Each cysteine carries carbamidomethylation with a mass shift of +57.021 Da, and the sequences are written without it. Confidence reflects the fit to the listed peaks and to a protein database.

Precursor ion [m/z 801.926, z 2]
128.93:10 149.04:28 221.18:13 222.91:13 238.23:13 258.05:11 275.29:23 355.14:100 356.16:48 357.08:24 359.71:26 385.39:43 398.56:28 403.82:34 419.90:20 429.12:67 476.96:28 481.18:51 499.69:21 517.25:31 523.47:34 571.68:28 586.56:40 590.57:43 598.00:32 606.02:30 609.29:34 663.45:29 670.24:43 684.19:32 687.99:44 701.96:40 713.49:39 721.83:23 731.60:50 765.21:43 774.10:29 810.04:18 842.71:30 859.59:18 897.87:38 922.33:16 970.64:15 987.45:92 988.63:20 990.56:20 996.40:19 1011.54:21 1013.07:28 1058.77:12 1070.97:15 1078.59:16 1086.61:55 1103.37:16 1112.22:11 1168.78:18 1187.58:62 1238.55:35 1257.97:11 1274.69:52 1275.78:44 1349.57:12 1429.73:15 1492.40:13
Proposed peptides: {"VTQSTVQQQSIQQK": "firm"}
Formula: C66H115N21O25 | Calculated monoisotopic mass: 1601.8373 Da | Intensity explained: 25% | Bonds covered: 8 of 13 | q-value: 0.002 | Protein: Xin actin-binding repeat-containing 2a (xirp2a, F8W4U4) | Position in protein: 2697-2710 | Precursor neutral mass: 1601.837 Da | Order not shown by the fragments: V1-T2, Q9-Q12, Q13-K14
Matched peaks: 987.45 is y_8; 1187.58 is y_10; 1086.61 is y_9; 1274.69 is y_11; 731.60 is y_6; 1275.78 is y_11 M+1; 701.96 is y_12^2; 517.25 is b_5; 275.29 is y_2; 988.63 is y_8 M+1; 859.59 is y_7; 258.05 is y_2-NH3

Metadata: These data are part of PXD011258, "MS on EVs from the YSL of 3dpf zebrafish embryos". The analysed material came from Danio rerio. Protease for the digest: trypsin. Spectra from LTQ Orbitrap, fragmentation method HCD. The fragment scans are low resolution (about ±0.5 m/z).